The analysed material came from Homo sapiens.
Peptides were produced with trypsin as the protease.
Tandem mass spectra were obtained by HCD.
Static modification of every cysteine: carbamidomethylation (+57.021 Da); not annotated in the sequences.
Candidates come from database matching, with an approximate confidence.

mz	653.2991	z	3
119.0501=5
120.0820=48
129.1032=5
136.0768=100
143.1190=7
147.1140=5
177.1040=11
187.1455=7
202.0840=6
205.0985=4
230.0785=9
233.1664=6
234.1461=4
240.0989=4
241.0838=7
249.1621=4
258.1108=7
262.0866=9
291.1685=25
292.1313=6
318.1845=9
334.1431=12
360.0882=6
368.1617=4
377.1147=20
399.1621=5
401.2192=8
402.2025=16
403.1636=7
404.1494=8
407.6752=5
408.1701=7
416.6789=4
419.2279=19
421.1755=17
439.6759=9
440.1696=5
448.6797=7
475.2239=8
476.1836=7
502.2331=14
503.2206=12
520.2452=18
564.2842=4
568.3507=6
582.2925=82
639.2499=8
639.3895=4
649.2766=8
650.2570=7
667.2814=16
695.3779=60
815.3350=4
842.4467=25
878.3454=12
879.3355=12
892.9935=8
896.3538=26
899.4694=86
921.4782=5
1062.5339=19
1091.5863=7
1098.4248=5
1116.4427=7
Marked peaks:
120.0820,imm F
129.1032,y1-H2O
136.0768,imm Y
147.1140,y1
177.1040,int. GF-CO
202.0840,int. ND-CO
205.0985,int. GF
230.0785,int. ND
234.1461,y2
240.0989,b2-H2O
241.0838,b2-NH3
258.1108,b2
262.0866,int. M[Oxidation]N
291.1685,y3
292.1313,int. YQ
318.1845,int. GFI
368.1617,int. YGF
377.1147,int. M[Oxidation]ND
401.2192,y4-H2O
402.2025,y4-NH3
403.1636,b3-H2O
404.1494,b3-NH3
419.2279,y4
421.1755,b3
476.1836,int. VM[Oxidation]ND
502.2331,b4-H2O
503.2206,b4-NH3
520.2452,b4
564.2842,y5-H2O
582.2925,y5
649.2766,b5-H2O
650.2570,b5-NH3
667.2814,b5
695.3779,y6
842.4467,y7
878.3454,b7-H2O
896.3538,b7
899.4694,y8
1062.5339,y9
1098.4248,b9-H2O
1116.4427,b9
Proposed sequence: QEYVM[Oxidation]NDYGFIYQGSK (99%)
PTMs: oxidation on M5
Theoretical neutral mass: 1956.8564 Da
Error: +9.7 ppm
Backbone bonds with an ion: 13 of 15
Organism: Homo sapiens
Measured neutral mass: 1956.875 Da